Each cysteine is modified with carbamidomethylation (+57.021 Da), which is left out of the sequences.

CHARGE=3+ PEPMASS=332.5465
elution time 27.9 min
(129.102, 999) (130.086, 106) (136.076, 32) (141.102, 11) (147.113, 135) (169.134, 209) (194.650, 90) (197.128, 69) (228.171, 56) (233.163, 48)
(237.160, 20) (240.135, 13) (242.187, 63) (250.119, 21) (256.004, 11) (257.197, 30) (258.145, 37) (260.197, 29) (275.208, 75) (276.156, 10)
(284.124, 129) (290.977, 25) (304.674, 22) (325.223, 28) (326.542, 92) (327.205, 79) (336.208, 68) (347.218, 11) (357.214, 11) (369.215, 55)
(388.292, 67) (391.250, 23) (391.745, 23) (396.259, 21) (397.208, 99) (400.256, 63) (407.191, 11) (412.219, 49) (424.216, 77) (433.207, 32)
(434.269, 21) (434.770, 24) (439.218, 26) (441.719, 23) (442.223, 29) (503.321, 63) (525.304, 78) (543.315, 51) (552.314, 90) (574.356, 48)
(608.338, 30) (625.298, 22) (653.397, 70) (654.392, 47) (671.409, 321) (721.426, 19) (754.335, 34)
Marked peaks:
147.113: y1
275.208: y2
388.292: y3
194.650: y3++
503.321: y4
574.356: y5
671.409: y6
336.208: y6++
400.256: y7++
197.128: b2
325.223: b3
608.338: b6
304.674: b6++
721.426: b7
129.102: y1-H2O
130.086: y1-NH3
257.197: y2-H2O
653.397: y6-H2O
327.205: y6-H2O++
391.250: y7-H2O++
391.745: y7-NH3++
169.134: a2
326.542: precursor-H2O+++
228.171: VK internal
242.187: LK internal
284.124: PAD internal
357.214: DLK internal
396.259: VKPA internal
397.208: PADL internal
412.219: KPAD internal
525.304: PADLK internal
Proposed sequence: PVKPADLKK
How sure: 0.99
Modifications: none
Chemical formula: C46H82N12O12
Explained intensity: 80%
Protein match: Cullin-4B (CUL4B, Q13620)
Residues: 880-888
Measured neutral mass: 994.618 Da
Order not fixed by the main ion series: P1-V2

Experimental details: The sample under study is from Homo sapiens. Fragmentation was done with HCD.